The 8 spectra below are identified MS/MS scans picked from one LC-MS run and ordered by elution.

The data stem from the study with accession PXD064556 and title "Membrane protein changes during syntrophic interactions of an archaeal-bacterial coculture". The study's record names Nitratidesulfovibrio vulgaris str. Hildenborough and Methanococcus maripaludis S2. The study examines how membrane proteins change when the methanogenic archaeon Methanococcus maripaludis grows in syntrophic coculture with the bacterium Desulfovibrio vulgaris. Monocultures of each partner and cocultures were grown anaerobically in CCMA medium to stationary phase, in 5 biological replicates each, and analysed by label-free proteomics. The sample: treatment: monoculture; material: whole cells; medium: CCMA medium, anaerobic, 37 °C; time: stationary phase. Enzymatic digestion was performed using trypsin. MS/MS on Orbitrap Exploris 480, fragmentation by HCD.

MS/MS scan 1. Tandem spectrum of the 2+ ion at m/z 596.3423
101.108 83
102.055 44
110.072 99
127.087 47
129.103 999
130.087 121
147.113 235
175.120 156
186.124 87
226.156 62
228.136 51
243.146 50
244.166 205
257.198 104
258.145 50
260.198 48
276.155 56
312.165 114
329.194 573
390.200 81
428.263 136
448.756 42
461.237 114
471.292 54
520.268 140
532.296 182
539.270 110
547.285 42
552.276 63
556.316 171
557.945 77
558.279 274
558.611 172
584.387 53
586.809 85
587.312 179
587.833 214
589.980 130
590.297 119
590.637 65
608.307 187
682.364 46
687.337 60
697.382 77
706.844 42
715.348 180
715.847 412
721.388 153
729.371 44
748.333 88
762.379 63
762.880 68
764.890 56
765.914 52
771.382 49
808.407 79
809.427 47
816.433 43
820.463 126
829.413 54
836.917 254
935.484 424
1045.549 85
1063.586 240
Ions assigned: y1 +K 147.113, y2 +E 276.155, y3 +N 390.200, y4 +A 461.237, y5 +F 608.307, y6 +I 721.388, y7 +V 820.463, y8 +D 935.484, y9 +K 1063.586, y9^2+ 532.296, b2 +KK 257.198, b4 +DV 471.292, b5 +I 584.387, y1-H2O 129.103, y1-NH3 130.087, y2-H2O 258.145, y5-H2O 590.297, a1 101.108, parent-NH3^2+ 587.833, immonium E 102.055
Candidate sequences:
  KKDVIFANEK (0.99)
Molecular formula: C54H90N14O16; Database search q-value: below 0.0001; Protein: Radical SAM core domain-containing protein (MMP1192, Q6LY01); Location: 47-56; Organism: Methanococcus maripaludis; Order not shown by the fragments: none

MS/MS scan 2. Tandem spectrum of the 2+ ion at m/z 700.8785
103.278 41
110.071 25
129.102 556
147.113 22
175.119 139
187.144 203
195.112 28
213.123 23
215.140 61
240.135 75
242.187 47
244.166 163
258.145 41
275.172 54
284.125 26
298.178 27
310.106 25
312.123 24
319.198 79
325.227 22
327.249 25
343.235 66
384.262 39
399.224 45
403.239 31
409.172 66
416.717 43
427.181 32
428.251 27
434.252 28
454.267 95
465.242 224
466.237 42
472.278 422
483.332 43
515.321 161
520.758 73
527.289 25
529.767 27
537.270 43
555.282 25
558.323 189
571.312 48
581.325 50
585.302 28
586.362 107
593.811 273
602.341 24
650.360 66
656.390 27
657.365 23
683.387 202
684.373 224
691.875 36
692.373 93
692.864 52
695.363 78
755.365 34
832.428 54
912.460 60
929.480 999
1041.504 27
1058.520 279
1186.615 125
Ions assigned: y1 +R 175.119, y3 +MK 434.252, y4 +F 581.325, y5 +N 695.363, y6 +H 832.428, y6^2+ 416.717, y7 +P 929.480, y7^2+ 465.242, y8 +E 1058.520, y8^2+ 529.767, y9 +K 1186.615, y9^2+ 593.811, y10^2+ +L 650.360, b2 +TL 215.140, b3 +K 343.235, b4 +E 472.278, y7-NH3 912.460, y8-NH3 1041.504, y8-H2O^2+ 520.758, y9-NH3^2+ 585.302, b3-H2O 325.227, b4-H2O 454.267, a2 187.144, parent-H2O^2+ 691.875, parent-NH3^2+ 692.373, KE-H2O internal 240.135, LK internal 242.187, KE internal 258.145, PHNFMK internal 755.365, immonium H 110.071
Candidate sequences:
  TLKEPHNFMKR (0.99)
Molecular formula: C62H101N19O16S; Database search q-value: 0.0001; Protein: Tryptophan--tRNA ligase (trpS, Q6LWW2); Location: 31-41; Organism: Methanococcus maripaludis; Order not shown by the fragments: M9-K10

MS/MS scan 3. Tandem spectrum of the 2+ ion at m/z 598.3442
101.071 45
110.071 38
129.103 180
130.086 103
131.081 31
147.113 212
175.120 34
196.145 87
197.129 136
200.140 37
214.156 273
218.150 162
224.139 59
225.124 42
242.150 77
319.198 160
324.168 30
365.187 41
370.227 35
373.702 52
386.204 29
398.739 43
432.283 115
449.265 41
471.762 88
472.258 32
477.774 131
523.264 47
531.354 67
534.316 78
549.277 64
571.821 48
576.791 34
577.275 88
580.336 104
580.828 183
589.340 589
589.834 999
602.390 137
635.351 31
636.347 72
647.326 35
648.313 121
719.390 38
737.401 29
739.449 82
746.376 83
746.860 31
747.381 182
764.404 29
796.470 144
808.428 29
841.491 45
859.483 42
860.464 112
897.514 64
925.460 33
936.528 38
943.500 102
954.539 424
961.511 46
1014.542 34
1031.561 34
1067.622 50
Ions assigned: y1 +K 147.113, y2 +A 218.150, y3 +T 319.198, y4 +L 432.283, y5 +V 531.354, y6 +A 602.390, y7 +H 739.449, y7^2+ 370.227, y8 +G 796.470, y8^2+ 398.739, y9 +T 897.514, y9^2+ 449.265, y10 +G 954.539, y10^2+ 477.774, y11 +L 1067.622, y11^2+ 534.316, b2 +QL 242.150, b8 764.404, y1-H2O 129.103, y1-NH3 130.086, y2-H2O 200.140, y10-H2O 936.528, b2-H2O 224.139, b2-NH3 225.124, b6-NH3 577.275, b7-H2O 647.326, b7-NH3 648.313, b7-H2O^2+ 324.168, b8-NH3 747.381, b8-H2O^2+ 373.702, b9-H2O 859.483, b9-NH3 860.464, b10-NH3 961.511, b11-H2O 1031.561, a1 101.071, a2 214.156, parent-H2O^2+ 589.340, parent-NH3^2+ 589.834, immonium H 110.071
Candidate sequences:
  QLGTGHAVLTAK (0.99)
Molecular formula: C52H90N16O16; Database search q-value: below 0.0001; Protein: Bifunctional protein GlmU (MMP1076, Q6LYB5); Location: 77-88; Organism: Methanococcus maripaludis; Order not shown by the fragments: none

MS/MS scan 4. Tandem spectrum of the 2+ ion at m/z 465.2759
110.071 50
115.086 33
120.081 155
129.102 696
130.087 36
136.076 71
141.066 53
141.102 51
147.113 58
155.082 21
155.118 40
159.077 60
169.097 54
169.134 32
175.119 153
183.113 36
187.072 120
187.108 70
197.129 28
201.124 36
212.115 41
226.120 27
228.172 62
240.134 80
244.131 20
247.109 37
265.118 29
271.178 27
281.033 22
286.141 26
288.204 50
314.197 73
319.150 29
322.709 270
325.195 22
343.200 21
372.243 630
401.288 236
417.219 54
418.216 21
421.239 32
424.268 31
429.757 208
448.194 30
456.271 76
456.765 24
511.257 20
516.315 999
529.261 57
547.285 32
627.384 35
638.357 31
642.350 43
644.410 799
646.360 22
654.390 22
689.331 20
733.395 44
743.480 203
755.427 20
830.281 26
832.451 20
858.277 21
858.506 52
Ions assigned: y1 +R 175.119, y2 +L 288.204, y3 +I 401.288, y4 +D 516.315, y5 +K 644.410, y5^2+ 322.709, y6 +V 743.480, y6^2+ 372.243, y7 +D 858.506, y7^2+ 429.757, b2 +AD 187.072, b3 +V 286.141, b5 +KD 529.261, b6 +I 642.350, b7 +L 755.427, y2-NH3 271.178, y5-NH3 627.384, y5-NH3^2+ 314.197, y7-NH3^2+ 421.239, b5-H2O 511.257, a2 159.077, parent-H2O^2+ 456.271, parent-NH3^2+ 456.765, VK internal 228.172, KD internal 244.131, DVK internal 343.200
Candidate sequences:
  ADVKDILR (0.99)
Molecular formula: C40H72N12O13; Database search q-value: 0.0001; Protein: Transcription termination factor FttA (fttA, Q6LZD5); Location: 155-162; Organism: Methanococcus maripaludis; Order not shown by the fragments: none

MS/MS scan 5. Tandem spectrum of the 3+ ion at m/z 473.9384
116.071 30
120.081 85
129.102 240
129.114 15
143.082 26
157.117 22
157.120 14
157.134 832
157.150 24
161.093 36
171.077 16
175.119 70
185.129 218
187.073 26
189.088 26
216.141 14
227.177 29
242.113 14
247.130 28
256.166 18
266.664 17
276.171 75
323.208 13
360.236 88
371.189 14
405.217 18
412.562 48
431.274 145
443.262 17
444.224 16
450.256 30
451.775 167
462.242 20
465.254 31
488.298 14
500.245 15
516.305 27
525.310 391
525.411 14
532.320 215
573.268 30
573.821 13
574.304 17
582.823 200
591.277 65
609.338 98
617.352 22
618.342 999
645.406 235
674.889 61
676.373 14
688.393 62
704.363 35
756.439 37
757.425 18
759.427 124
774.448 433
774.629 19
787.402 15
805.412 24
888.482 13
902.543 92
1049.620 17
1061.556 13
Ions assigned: y1 +R 175.119, y3 +GK 360.236, y4 +A 431.274, y4^2+ 216.141, y5 +T 532.320, y5^2+ 266.664, y6 +L 645.406, y6^2+ 323.208, y7 +E 774.448, y8 +K 902.543, y8^2+ 451.775, y9 +F 1049.620, y9^2+ 525.310, y10^2+ +D 582.823, y11^2+ +A 618.342, y11^3+ 412.562, y12^2+ +I 674.889, y12^3+ 450.256, b2 +AI 185.129, b3 +A 256.166, b8 888.482, y7-H2O 756.439, y7-NH3 757.425, y8-NH3^2+ 443.262, y9-H2O^2+ 516.305, y10-H2O^2+ 573.821, y10-NH3^2+ 574.304, y11-H2O^2+ 609.338, a2 157.134, AD internal 187.073, FK internal 276.171, FKE internal 405.217, immonium F 120.081, immonium R 129.114
Candidate sequences:
  AIADFKELTAGKR (0.99)
Molecular formula: C63H106N18O19; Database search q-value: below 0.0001; Protein: 5,10-methylenetetrahydromethanopterin reductase (mer, Q6M159); Location: 117-129; Organism: Methanococcus maripaludis; Order not shown by the fragments: G11-K12

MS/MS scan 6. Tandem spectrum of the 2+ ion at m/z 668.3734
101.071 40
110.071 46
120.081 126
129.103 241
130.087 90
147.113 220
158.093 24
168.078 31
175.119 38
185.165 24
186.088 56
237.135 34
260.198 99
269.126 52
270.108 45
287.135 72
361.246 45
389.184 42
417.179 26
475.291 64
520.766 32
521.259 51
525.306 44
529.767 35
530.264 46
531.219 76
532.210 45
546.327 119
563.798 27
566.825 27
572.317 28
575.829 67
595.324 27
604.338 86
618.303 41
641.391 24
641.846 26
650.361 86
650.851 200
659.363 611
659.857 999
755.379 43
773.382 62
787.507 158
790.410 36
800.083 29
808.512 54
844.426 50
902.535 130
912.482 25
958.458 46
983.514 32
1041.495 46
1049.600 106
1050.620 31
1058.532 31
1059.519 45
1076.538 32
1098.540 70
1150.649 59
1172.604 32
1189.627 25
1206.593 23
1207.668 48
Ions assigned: y1 +K 147.113, y2 +L 260.198, y3 +T 361.246, y4 +N 475.291, y5 +A 546.327, y7 +KL 787.507, y8 +D 902.535, y9 +F 1049.600, y9^2+ 525.306, y10 +T 1150.649, y10^2+ 575.829, y11 +G 1207.668, y11^2+ 604.338, b2 +QG 186.088, b3 +T 287.135, b7 790.410, b10 +ANT 1076.538, b11 +L 1189.627, y1-H2O 129.103, y1-NH3 130.087, y10-H2O^2+ 566.825, b2-H2O 168.078, b3-H2O 269.126, b3-NH3 270.108, b4-NH3 417.179, b5-H2O 531.219, b5-NH3 532.210, b7-NH3 773.382, b8-NH3 844.426, b9-NH3 958.458, b10-H2O 1058.532, b10-NH3 1059.519, b10-H2O^2+ 529.767, b10-NH3^2+ 530.264, b11-NH3 1172.604, a1 101.071, a2 158.093, parent-H2O^2+ 659.363, parent-NH3^2+ 659.857, immonium F 120.081
Candidate sequences:
  QGTFDKLANTLK (0.99)
Molecular formula: C59H98N16O19; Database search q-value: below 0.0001; Protein: Type II secretion system protein GspF domain-containing protein (MMP0039, Q6M178); Location: 9-20; Organism: Methanococcus maripaludis; Order not shown by the fragments: K6-L7

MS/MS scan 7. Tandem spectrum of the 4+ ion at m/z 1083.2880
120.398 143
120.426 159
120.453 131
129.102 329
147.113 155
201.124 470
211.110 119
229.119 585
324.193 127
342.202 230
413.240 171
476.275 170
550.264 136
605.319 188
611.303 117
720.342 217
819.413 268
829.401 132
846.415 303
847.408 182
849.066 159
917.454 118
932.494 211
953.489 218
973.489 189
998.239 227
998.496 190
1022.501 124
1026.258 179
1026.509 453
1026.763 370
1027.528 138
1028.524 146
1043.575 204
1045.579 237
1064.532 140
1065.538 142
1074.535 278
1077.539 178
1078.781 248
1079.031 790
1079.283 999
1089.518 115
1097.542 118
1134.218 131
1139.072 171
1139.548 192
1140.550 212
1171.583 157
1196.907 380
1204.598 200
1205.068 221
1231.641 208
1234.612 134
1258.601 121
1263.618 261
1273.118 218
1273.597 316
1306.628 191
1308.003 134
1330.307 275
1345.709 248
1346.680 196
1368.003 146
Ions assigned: y1 +K 147.113, y4 +SLE 476.275, y5 +E 605.319, y6 +D 720.342, y7 +V 819.413, y8 +I 932.494, y9 +L 1045.579, y11 +GE 1231.641, y19^2+ 1089.518, y22^2+ +HMV 1273.118, y22^3+ 849.066, y31^3+ 1196.907, y32^3+ +L 1234.612, y33^3+ +S 1263.618, y34^3+ +E 1306.628, y35^3+ +A 1330.307, y36^3+ +I 1368.003, y36^4+ 1026.258, b2 +EV 229.119, b3 +I 342.202, b4 +A 413.240, b18^2+ 1027.528, y1-H2O 129.102, b2-H2O 211.110, b3-H2O 324.193, b6-H2O 611.303, b17-NH3^2+ 953.489, a2 201.124, parent-H2O^4+ 1078.781, parent-NH3^4+ 1079.031, y36^4+ 13C 1026.509, y36^4+ 13C2 1026.763, parent-NH3^4+ 13C 1079.283
Candidate sequences:
  EVIAESLGIEKEDLMKHMVESMNNEKNGELIVDESLEK (0.90)
Molecular formula: C183H305N47O67S3; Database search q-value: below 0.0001; Protein: Anhydromevalonate phosphate decarboxylase (MMP1288, Q6LXR1); Location: 53-90; Organism: Methanococcus maripaludis; Order not shown by the fragments: E1-V2, G8-K16, H17-M18, E20-N27, G28-E29, S35-E37

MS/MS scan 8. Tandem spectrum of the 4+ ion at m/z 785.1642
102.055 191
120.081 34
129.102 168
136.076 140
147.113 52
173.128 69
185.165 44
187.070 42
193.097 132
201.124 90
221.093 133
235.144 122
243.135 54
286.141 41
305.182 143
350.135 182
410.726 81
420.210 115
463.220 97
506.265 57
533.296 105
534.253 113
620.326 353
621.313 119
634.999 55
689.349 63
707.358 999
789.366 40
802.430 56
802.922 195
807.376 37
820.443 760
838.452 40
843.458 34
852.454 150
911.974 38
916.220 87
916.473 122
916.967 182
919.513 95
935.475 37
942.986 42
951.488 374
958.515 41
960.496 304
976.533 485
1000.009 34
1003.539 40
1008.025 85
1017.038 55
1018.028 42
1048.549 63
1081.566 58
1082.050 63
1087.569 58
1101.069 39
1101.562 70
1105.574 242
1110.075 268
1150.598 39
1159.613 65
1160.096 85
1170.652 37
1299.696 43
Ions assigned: y1 +K 147.113, y3 +GT 305.182, y4 +D 420.210, y5 +L 533.296, y6 +S 620.326, y7 +S 707.358, y8 +I 820.443, y8^2+ 410.726, y9 +V 919.513, y10 +G 976.533, y11 +E 1105.574, b2 +GY 221.093, b3 +E 350.135, b4 +L 463.220, b5 +A 534.253, b7 +SW 807.376, b8 +K 935.475, b9 +L 1048.549, b14^2+ 802.922, b15^2+ +V 852.454, b16^2+ +E 916.967, b17^2+ +S 960.496, b18^2+ +I 1017.038, b19^2+ +E 1081.566, b20^2+ +G 1110.075, b21^2+ +V 1159.613, y1-H2O 129.102, y7-H2O 689.349, y8-H2O 802.430, y10-H2O 958.515, y11-H2O 1087.569, b7-H2O 789.366, b15-H2O^2+ 843.458, b17-H2O^2+ 951.488, b18-H2O^2+ 1008.025, b20-H2O^2+ 1101.069, b20-NH3^2+ 1101.562, b21-H2O^2+ 1150.598, a2 193.097, a5 506.265, SI-CO internal 173.128, AD internal 187.070, SI internal 201.124, EL internal 243.135, ADV internal 286.141, immonium E 102.055, immonium Y 136.076
Candidate sequences:
  GYELASWKLKELADVESIEGVISSLDGTK (0.99)
Molecular formula: C140H225N33O48; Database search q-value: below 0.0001; Protein: A-type ATP synthase subunit C (atpC, Q6LYE9); Location: 280-308; Organism: Methanococcus maripaludis; Order not shown by the fragments: G1-Y2, S6-W7, K10-D14, G27-T28